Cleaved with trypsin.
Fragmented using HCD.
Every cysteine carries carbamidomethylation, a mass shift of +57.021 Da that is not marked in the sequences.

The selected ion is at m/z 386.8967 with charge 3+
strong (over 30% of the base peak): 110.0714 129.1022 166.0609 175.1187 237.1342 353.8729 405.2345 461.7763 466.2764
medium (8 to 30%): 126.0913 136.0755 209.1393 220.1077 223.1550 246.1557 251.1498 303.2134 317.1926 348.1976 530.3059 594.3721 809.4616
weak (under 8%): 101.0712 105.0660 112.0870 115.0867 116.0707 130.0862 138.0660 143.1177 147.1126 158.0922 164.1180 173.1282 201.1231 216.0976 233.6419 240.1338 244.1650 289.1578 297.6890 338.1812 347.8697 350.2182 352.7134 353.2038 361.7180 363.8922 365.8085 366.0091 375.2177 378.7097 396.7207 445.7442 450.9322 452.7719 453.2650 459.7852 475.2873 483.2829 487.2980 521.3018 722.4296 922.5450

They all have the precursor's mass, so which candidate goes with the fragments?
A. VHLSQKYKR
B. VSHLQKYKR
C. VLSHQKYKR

A; VHLSQKYKR.

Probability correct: 99%
Ion assignments:
| m/z | ion |
|---|---|
| 175.1187 | y1 |
| 303.2134 | y2 |
| 466.2764 | y3 |
| 233.6419 | y3 2+ |
| 594.3721 | y4 |
| 297.6890 | y4 2+ |
| 722.4296 | y5 |
| 361.7180 | y5 2+ |
| 809.4616 | y6 |
| 405.2345 | y6 2+ |
| 922.5450 | y7 |
| 461.7763 | y7 2+ |
| 530.3059 | y8 2+ |
| 353.8729 | y8 3+ |
| 237.1342 | b2 |
| 350.2182 | b3 |
| 158.0922 | y1-NH3 |
| 353.2038 | y5-NH3 2+ |
| 396.7207 | y6-NH3 2+ |
| 452.7719 | y7-H2O 2+ |
| 453.2650 | y7-NH3 2+ |
| 521.3018 | y8-H2O 2+ |
| 209.1393 | a2 |
| 173.1282 | int LS-CO |
| 201.1231 | int LS |
| 216.0976 | int SQ |
| 223.1550 | int HL-CO |
| 251.1498 | int HL |
| 338.1812 | int HLS |
| 101.0712 | imm Q |
| 110.0714 | imm H |
| 112.0870 | imm R-NH3 |
| 136.0755 | imm Y |